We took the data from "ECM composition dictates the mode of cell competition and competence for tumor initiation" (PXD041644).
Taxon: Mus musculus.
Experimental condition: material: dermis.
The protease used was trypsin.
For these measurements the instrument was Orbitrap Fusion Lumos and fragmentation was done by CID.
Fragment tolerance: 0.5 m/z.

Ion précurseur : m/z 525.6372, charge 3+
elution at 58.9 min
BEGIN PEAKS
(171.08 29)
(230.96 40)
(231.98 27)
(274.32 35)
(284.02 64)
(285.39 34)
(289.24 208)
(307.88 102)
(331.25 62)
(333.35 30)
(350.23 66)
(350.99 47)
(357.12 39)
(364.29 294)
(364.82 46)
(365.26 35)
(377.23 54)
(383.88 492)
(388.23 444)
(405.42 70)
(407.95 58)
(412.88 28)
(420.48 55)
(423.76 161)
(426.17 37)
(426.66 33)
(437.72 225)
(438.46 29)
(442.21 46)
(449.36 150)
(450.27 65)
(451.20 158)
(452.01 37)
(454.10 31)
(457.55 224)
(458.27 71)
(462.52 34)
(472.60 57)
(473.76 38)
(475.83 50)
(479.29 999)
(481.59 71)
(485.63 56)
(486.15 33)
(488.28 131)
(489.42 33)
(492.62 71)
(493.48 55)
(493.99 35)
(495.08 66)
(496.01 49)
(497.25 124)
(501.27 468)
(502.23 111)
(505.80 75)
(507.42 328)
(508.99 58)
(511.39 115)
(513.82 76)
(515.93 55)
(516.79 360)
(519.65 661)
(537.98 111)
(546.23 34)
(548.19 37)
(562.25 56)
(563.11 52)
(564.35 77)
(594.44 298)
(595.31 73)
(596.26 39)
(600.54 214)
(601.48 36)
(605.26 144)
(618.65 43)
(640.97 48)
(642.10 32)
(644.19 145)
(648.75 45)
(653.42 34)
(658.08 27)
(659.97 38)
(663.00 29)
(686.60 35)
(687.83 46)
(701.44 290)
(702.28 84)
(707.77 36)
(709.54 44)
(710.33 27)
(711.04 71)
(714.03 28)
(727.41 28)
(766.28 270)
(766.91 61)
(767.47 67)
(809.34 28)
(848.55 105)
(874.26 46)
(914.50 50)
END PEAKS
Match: [+304.2071]-HGDIFTVLVGGR
Reliability: 99%
Modifications: a TMTpro tag on the N-terminus
Molecular formula: C65[13C]7H116N18[15N]2O19
Error: -0.2 ppm
Explained intensity: 46%
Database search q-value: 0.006
From protein: Prostacyclin synthase (Ptgis, O35074)
Residues the ladder does not order: G2-D3, G10-R12
Interpreted peaks:
* 289.24 = y3
* 307.88 = b3^2
* 364.29 = b4^2
* 388.23 = y4
* 437.72 = b5^2
* 442.21 = b1
* 479.29 = b6-H2O^2
* 488.28 = b6^2
* 501.27 = y5
* 502.23 = y5+i
* 519.65 = p-H2O^3
* 537.98 = b7^2
* 594.44 = b8^2
* 600.54 = y6
* 601.48 = y6+i
* 644.19 = b9^2
* 701.44 = y7
* 702.28 = y7+i
* 727.41 = b4
* 848.55 = y8